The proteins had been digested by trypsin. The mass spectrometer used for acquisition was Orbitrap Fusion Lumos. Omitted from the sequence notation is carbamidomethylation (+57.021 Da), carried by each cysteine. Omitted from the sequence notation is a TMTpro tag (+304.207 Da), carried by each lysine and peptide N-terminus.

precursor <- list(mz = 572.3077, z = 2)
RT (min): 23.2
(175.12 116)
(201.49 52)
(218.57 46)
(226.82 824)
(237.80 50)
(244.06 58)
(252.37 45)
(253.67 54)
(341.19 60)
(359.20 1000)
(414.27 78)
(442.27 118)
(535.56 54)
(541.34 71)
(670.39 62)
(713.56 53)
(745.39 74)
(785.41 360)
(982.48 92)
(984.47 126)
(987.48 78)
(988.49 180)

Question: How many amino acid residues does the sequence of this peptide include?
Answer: 7 residues in total.

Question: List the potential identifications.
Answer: HVEDPSR
Conf.: strong, 95%

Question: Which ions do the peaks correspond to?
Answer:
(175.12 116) [y1]
(201.49 52) [unassigned]
(218.57 46) [unassigned]
(226.82 824) [unassigned]
(237.80 50) [unassigned]
(244.06 58) [unassigned]
(252.37 45) [unassigned]
(253.67 54) [unassigned]
(341.19 60) [y3-H2O]
(359.20 1000) [y3]
(414.27 78) [a1]
(442.27 118) [b1]
(535.56 54) [unassigned]
(541.34 71) [b2]
(670.39 62) [b3]
(713.56 53) [unassigned]
(745.39 74) [unassigned]
(785.41 360) [b4]
(982.48 92) [unassigned]
(984.47 126) [unassigned]
(987.48 78) [unassigned]
(988.49 180) [unassigned]